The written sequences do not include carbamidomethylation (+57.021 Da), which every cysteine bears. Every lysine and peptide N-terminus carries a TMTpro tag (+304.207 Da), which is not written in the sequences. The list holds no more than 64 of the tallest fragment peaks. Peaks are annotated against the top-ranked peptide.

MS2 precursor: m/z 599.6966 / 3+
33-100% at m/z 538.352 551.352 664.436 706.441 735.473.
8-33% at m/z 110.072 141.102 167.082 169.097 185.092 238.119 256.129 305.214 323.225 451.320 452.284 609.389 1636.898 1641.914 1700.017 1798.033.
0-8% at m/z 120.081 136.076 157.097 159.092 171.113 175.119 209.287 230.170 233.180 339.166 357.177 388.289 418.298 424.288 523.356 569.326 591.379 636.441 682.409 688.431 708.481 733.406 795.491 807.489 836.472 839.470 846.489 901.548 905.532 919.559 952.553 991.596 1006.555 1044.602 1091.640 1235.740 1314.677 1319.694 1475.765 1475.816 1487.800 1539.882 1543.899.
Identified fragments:
F immonium 120.08
int. AP-CO 141.10
int. PS-CO 157.10
int. PS-H2O 167.08
int. AP 169.10
int. PS 185.09
int. APS-H2O 238.12
int. APS 256.13
tag ion 305.21
int. PSAT 357.18
a1 424.29
y1 451.32
b1 452.28
a2 523.36
y2 538.35
b2 551.35
y3-H2O 591.38
y3 609.39
a3 636.44
b3 664.44
y4-H2O 688.43
y4 706.44
b4 735.47
y5 807.49
b6-H2O 901.55
b6 919.56
y8-H2O 1044.60
b8 1091.64
Top hit: FVLAPSATPASK - secure, 99%
Modifications: only the fixed ones | Precursor mass error: -0.7 ppm | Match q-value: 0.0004 | Source protein: Protein arginine methyltransferase NDUFAF7 (NDUFAF7, A0A9F2R5R7) | Residues: 284-295 | Organism: Python bivittatus | Observed mass: 1796.068 Da | Order not shown by the fragments: P5-S6

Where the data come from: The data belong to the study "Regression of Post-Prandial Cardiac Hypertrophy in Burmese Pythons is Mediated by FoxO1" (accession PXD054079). Species of origin: Python bivittatus. Conditions of this sample: material: heart ventricle tissue; mixed: pooled feeding timepoints (TMT multiplex). The protease used was trypsin. For these measurements the instrument was Q Exactive HF-X. Fragments with a clear isotope pattern were recalculated as singly charged ions.